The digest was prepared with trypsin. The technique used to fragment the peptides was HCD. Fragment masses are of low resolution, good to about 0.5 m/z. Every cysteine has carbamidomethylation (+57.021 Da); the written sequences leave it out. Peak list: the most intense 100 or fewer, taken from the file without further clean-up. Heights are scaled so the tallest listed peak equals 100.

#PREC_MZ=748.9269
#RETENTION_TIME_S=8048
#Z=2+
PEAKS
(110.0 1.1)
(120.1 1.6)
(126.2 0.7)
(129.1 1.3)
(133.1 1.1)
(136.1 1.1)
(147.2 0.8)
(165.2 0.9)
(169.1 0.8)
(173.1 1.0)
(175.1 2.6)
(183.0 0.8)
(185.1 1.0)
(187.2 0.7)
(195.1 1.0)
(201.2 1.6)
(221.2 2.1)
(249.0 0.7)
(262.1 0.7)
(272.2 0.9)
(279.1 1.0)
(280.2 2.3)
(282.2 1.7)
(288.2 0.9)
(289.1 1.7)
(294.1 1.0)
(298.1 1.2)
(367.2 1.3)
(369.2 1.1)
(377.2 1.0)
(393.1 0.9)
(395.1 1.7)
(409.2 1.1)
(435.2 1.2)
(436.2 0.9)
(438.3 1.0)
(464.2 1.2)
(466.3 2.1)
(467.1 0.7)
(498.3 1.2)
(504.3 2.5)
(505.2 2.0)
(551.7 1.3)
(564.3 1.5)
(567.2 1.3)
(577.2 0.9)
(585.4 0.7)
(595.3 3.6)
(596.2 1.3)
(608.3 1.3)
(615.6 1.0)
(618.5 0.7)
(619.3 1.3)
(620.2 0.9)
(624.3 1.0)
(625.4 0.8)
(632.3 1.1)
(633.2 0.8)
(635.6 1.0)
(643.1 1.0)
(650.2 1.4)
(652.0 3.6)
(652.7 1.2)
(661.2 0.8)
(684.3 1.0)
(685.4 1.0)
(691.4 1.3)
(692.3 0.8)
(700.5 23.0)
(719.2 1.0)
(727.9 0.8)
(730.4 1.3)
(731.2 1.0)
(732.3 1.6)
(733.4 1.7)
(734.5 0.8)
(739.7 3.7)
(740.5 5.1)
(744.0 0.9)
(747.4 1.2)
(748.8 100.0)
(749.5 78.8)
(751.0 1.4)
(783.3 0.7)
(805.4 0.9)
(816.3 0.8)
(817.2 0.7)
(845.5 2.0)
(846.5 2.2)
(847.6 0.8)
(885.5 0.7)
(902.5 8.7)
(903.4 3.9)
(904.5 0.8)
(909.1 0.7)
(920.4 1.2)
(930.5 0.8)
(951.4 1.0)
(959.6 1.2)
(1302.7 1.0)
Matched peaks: 175.1 = y1 | 435.2 = y3 | 564.3 = y4 | 902.5 = y7 | 1302.7 = y11 | 652.0 = y11++ | 700.5 = y12++ | 195.1 = b2 | 282.2 = b3 | 395.1 = b4 | 466.3 = b5 | 595.3 = b6 | 885.5 = y7-NH3 | 377.2 = b4-H2O | 577.2 = b6-H2O | 367.2 = a4 | 438.3 = a5 | 567.2 = a6 | 739.7 = parent-H2O++ | 120.1 = immonium F | 467.1 = b5 isotope | 596.2 = b6 isotope | 903.4 = y7 isotope
Possible peptides:
1. PPSLAEPLKELFR (99%)
Modified residues: none; Elemental formula: C70H113N17O19; Explained intensity: 21%; Neutral mass: 1495.839 Da; Specificity: one end was not made by the enzyme